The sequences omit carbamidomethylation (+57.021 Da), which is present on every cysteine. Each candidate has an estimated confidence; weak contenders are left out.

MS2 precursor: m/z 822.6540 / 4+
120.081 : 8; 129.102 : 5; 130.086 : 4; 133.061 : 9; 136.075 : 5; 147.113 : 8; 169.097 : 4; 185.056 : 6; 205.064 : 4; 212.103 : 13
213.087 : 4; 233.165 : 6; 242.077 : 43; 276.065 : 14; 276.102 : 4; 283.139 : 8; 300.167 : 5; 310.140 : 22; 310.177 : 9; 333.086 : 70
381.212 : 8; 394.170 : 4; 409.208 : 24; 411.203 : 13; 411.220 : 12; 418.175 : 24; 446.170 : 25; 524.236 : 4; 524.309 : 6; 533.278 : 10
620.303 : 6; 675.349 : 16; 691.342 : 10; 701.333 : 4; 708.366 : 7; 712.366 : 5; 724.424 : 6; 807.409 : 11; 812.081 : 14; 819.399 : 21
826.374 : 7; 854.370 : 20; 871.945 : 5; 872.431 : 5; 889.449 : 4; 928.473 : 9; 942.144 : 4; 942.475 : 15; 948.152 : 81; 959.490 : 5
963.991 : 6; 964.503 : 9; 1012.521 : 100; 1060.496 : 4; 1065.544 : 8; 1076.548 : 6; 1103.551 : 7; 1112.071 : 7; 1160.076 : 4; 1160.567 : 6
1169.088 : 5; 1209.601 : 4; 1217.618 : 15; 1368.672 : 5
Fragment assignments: 147.113 = y1, 310.177 = y2, 411.220 = y3, 524.309 = y4, 724.424 = y6, 1065.544 = y9, 533.278 = y9++, 807.409 = y14++, 871.945 = y15++, 928.473 = y16++, 963.991 = y17++, 1012.521 = y18++, 675.349 = y18+++, 1076.548 = y19++, 1112.071 = y20++, 1169.088 = y21++, 1217.618 = y22++, 812.081 = y22+++, 948.152 = y26+++, 276.065 = b2, 333.086 = b3, 446.170 = b4, 854.370 = b8, 1160.567 = b22++, 129.102 = y1-H2O, 130.086 = y1-NH3, 1103.551 = y20-NH3++, 1160.076 = y21-H2O++, 418.175 = a4, 826.374 = a8, 169.097 = int(PA), 212.103 = int(PN), 213.087 = int(PD), 283.139 = int(PNA), 310.140 = int(PPD), 409.208 = int(PPDV), 620.303 = int(PPDVPN), 120.081 = imm. F, 136.075 = imm. Y
Possible identities:
#1 DCGLPPDVPNAQPALEGRTSFPEDTVITYK, 99%
PTMs: only the fixed ones
Elemental formula: C144H223N37O49S
Monoisotopic mass: 3286.5816 Da
Share of listed intensity explained: 75%
Bonds covered: 19 of 29
Species: Homo sapiens
Neutral mass: 3286.587 Da

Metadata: Biological source: Homo sapiens. Sample details: material: colorectal tissue, microdissected cells (FFPE); clinical group: cancer. Method used for fragmentation: HCD.